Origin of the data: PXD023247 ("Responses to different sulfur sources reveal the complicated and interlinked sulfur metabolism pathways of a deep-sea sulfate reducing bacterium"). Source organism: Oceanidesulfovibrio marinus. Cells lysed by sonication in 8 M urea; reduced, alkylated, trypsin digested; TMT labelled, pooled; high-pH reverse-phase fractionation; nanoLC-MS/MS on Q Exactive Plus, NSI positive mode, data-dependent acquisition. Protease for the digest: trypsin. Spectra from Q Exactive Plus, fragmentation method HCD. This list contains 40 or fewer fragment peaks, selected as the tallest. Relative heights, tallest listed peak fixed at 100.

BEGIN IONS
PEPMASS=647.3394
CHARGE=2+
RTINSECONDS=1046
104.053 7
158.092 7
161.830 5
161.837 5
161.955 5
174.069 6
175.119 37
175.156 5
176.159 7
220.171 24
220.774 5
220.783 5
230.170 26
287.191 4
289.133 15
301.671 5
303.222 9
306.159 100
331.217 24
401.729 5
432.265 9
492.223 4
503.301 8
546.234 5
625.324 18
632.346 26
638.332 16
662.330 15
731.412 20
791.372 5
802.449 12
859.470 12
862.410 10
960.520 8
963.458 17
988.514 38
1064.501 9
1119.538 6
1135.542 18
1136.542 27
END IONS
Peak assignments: 104.053 M immonium, 158.092 y1-NH3, 175.119 y1, 230.170 tag ion, 289.133 y2-NH3, 303.222 a1, 306.159 y2, 331.217 b1, 432.265 b2, 492.223 y4, 503.301 b3, 546.234 y5-NH3, 632.346 b4, 638.332 parent-H2O++, 662.330 y6, 731.412 b5, 791.372 y7, 802.449 b6, 859.470 b7, 862.410 y8, 960.520 a8, 963.458 y9, 988.514 b8
Call: [TMT6plex]-TTAEVAGEMR (prob. 0.99)
Mods: a TMT 6/10/11-plex tag on the N-terminus
Monoisotopic mass: 1292.6597 Da
Error: +3.5 ppm
Bonds covered: 9 of 9
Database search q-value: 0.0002
Protein: Glucose-6-phosphate isomerase (pgi, A0ABX6NKC6)
Species: Oceanidesulfovibrio marinus
Precursor neutral mass: 1292.664 Da